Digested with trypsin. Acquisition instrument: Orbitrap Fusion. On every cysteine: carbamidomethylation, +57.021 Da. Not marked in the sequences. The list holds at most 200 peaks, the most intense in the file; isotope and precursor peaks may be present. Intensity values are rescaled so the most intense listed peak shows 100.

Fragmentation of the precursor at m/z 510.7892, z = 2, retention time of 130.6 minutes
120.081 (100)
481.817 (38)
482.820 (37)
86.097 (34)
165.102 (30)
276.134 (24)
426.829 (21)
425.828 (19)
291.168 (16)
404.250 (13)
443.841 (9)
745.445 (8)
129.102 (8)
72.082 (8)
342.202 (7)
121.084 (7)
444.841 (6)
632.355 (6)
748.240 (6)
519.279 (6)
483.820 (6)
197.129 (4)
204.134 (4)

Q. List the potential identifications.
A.
* KM[Oxidation]LVELSGK, 99%

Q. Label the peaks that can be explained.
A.
* 72.08 = imm V
* 86.10 = imm L/I
* 129.10 = y1-H2O
* 204.13 = y2
* 276.13 = b2
* 291.17 = y3
* 342.20 = internal-LVE
* 404.25 = y4
* 632.36 = y6
* 745.45 = y7